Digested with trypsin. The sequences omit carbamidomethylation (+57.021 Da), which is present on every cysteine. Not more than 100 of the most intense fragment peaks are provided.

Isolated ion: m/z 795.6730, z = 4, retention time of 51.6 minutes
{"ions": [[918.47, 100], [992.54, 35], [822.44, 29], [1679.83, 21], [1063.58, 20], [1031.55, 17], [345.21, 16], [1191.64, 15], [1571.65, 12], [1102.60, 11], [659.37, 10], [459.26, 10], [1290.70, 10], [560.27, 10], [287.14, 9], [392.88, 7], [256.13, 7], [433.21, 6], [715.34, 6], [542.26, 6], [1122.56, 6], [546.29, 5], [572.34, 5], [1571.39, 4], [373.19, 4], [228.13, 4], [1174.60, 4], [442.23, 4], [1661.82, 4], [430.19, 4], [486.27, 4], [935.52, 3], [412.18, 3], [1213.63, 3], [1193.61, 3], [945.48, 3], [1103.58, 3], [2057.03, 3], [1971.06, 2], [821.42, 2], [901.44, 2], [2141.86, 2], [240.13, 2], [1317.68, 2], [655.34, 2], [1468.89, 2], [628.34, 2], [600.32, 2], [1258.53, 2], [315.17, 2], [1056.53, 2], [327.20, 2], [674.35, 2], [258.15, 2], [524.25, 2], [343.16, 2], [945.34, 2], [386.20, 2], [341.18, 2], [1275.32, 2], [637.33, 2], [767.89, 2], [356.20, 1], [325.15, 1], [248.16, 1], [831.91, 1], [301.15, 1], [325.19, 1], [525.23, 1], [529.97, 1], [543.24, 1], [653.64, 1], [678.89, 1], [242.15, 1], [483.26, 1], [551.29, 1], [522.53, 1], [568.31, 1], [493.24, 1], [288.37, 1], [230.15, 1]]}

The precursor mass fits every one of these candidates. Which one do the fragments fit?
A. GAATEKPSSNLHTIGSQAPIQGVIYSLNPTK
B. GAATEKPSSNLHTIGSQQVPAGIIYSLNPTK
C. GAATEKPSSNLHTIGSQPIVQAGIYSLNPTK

Answer: C
The matched b and y ions number 13 for A, 13 for B and 17 for C.

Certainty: 0.99
Assignments: 248.16 = y2, 345.21 = y3, 459.26 = y4, 572.34 = y5, 659.37 = y6, 822.44 = y7, 935.52 = y8, 992.54 = y9, 1063.58 = y10, 1191.64 = y11, 1290.70 = y12, 301.15 = b4, 430.19 = b5, 655.34 = b7, 1056.53 = b11, 1679.83 = b17, 945.48 = b19(2+), 230.15 = y2-H2O, 327.20 = y3-H2O, 442.23 = y4-NH3, 1174.60 = y11-NH3, 412.18 = b5-H2O, 637.33 = b7-H2O, 767.89 = b16-NH3(2+), 1661.82 = b17-H2O, 831.91 = b17-NH3(2+), 240.13 = EK-H2O internal, 242.15 = AGI internal, 258.15 = EK internal, 315.17 = SNL internal, 325.19 = LNP internal, 356.20 = VQAG internal, 386.20 = IGSQ internal